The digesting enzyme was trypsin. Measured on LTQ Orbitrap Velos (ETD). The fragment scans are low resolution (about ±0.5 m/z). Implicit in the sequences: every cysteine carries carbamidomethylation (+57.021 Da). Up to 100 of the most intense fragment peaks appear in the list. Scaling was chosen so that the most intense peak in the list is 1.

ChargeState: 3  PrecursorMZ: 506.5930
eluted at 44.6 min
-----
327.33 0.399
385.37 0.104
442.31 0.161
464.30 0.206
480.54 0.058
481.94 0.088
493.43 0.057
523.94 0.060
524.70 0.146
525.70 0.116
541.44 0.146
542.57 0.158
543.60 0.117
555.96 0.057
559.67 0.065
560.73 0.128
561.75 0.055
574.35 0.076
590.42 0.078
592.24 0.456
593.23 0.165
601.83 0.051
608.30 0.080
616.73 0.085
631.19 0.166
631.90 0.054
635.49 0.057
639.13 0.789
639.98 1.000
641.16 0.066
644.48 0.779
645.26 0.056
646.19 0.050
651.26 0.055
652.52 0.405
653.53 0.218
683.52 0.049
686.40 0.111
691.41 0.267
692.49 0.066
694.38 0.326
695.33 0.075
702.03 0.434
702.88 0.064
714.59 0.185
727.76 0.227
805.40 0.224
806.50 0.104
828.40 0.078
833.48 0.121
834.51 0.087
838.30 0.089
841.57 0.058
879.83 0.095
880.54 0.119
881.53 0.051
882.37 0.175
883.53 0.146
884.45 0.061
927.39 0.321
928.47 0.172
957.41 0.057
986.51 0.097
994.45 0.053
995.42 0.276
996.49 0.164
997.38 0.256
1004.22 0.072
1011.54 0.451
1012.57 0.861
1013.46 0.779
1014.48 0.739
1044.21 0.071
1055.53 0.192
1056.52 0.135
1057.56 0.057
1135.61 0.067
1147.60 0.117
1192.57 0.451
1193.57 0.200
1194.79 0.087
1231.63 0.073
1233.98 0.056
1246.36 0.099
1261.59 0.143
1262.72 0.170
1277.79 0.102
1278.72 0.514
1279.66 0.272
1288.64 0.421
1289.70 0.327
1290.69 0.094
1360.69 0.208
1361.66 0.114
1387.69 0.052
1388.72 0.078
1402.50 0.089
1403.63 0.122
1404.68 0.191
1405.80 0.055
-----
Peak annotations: z3 (327.33), z5 (592.24), z6 (691.41), z8 (833.48), z10++ (542.57), z12++ (644.48), z13++ (702.03), c6 (686.40), c8 (828.40), c9 (927.39), c10 (1055.53), c11 (1192.57), c13 (1360.69), z4 or c9++ (464.30)
Ranked matches:
  VDGM(+15.99)LHAAVQHAPR, probability 99%
Formula: C64H104N22O19S | Precursor error: +0.2 ppm | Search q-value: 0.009 | Observed mass: 1516.757 Da | Residues the ladder does not order: G3-M4, L5-H6, A12-P13